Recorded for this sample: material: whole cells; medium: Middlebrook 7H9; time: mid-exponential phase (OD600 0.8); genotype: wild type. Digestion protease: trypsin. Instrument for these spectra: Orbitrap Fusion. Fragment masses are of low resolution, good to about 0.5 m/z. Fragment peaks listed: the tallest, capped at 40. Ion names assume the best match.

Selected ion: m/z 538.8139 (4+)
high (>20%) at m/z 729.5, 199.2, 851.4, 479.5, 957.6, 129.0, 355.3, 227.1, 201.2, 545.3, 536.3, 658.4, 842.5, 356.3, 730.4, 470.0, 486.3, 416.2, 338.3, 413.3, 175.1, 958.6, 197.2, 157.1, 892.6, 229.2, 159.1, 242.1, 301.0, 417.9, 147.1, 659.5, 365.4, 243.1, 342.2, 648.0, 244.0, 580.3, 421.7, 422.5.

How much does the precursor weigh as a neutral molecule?
In daltons, 2151.226, from (m/z − 1.00728) × 4.

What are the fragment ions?
175.1 y1 +R, 416.2 y3 +IK, 545.3 y4 +E, 658.4 y5 +L, 729.5 y6 +A, 365.4 y6++, 842.5 y7 +I, 957.6 y8 +D, 479.5 y8++, 536.3 y9++ +I, 242.1 b2 +KL, 355.3 b3 +I, 157.1 y1-H2O, 580.3 b6-NH3, 421.7 b8++ or y7++, 730.4 y6 13C, 958.6 y8 13C

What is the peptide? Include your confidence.
KLIGGQEDQLIDIALEIKR, near certain

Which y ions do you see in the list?
y1, y3, y4, y5, y6, y7, y8 and y9.

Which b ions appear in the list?
b2 and b3.

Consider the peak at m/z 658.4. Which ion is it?
The peak at m/z 658.4 is y5: the last 5 residues (LEIKR), charge 1+.